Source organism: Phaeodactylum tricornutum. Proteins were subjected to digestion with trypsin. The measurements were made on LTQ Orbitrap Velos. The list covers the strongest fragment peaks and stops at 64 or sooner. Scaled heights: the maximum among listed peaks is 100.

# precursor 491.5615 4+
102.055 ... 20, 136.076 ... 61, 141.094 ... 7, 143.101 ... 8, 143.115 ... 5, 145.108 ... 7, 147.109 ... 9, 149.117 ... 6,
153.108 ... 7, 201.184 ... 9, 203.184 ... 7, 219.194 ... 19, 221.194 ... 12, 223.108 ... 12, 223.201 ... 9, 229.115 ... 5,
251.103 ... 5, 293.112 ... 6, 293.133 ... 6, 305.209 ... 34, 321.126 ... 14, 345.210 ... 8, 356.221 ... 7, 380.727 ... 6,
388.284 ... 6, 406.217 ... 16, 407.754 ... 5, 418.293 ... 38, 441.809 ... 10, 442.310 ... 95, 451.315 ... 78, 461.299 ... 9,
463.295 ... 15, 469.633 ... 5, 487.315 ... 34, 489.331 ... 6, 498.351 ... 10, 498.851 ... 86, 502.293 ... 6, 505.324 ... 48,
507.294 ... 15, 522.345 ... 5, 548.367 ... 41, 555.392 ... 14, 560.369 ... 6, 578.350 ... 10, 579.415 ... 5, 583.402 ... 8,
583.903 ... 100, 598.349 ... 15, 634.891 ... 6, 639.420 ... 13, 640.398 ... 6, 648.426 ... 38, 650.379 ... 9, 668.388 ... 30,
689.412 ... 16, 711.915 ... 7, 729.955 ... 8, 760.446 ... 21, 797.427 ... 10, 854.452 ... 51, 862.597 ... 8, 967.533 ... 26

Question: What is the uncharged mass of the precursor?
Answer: Using (m/z − 1.00728) × 4, the mass is 1962.217 Da.

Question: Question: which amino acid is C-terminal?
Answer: K (lysine).

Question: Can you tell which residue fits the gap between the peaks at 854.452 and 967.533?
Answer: The gap amounts to 113.081; the matching residue is leucine or isoleucine (L/I) at residue mass 113.084.

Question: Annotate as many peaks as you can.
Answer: 451.315 -> y1 +K(+304.21) | 442.310 -> y2^2 +K(+304.21) | 498.851 -> y3^2 +L | 555.392 -> y4^2 +L | 583.903 -> y5^2 +G | 648.426 -> y6^2 +E | 729.955 -> y7^2 +Y | 418.293 -> b1 +(+304.21)-L | 505.324 -> b2 +S | 668.388 -> b3 +Y | 797.427 -> b4 +E | 854.452 -> b5 +G | 967.533 -> b6 +L | 639.420 -> y6-H2O^2 | 487.315 -> b2-H2O | 650.379 -> b3-H2O | 640.398 -> a3 | 223.108 -> SY-CO internal | 251.103 -> SY internal | 293.112 -> YE internal | 102.055 -> imm E | 136.076 -> imm Y | 305.209 -> whole tag

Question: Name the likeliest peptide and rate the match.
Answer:
#1 (+304.21)-LSYEGLLK(+304.21)K(+304.21) (0.99)

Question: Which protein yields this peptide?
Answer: Uncharacterized protein (PHATRDRAFT_47215, B7G2V7), residues 219 to 227.

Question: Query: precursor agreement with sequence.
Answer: The error is -5.7 ppm relative to the theoretical m/z of 491.5643.

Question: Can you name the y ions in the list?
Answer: y1, y2, y3, y4, y5, y6 and y7.